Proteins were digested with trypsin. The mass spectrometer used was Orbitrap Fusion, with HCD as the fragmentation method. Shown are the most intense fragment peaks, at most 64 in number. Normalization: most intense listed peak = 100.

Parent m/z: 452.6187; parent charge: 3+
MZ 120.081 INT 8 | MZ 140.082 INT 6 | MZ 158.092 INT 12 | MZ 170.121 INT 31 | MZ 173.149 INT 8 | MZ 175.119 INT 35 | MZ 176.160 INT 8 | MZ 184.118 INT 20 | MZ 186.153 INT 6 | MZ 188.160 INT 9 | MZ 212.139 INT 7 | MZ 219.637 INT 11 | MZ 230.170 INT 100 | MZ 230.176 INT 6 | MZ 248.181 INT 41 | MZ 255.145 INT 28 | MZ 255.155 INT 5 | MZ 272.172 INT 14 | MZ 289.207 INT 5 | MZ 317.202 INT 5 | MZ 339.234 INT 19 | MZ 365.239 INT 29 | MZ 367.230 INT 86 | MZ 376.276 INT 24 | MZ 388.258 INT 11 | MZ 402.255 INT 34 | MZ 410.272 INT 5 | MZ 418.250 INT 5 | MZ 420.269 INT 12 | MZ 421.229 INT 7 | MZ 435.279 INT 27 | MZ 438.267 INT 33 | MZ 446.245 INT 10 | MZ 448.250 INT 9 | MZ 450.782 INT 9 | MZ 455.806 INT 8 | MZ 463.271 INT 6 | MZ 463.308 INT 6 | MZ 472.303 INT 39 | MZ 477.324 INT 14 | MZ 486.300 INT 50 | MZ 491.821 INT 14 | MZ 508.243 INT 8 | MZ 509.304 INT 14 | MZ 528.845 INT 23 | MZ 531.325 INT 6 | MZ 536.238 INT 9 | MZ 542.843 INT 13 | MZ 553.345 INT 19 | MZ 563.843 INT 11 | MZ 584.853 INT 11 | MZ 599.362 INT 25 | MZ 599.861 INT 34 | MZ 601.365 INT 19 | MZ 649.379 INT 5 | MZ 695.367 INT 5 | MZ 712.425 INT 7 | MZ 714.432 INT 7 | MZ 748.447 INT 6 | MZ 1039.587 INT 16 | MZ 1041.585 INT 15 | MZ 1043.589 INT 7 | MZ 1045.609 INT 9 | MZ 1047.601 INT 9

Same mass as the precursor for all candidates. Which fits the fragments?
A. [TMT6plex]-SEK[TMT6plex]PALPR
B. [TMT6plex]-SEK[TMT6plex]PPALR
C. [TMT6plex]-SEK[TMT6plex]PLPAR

A fits best. Compare the matched b and y ions: 10 for A, 7 for B and 7 for C.

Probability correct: 99%
Identified fragments: 230.170: cleaved tag, 486.300: b5^2, 175.119: y1, 402.255: b3^2, 255.145: y2-NH3, 553.345: y5, 272.172: y2, 542.843: b6^2, 158.092: y1-NH3, 446.245: b2, 450.782: b4^2, 455.806: y6^2, 289.207: a1, 418.250: a2, 317.202: b1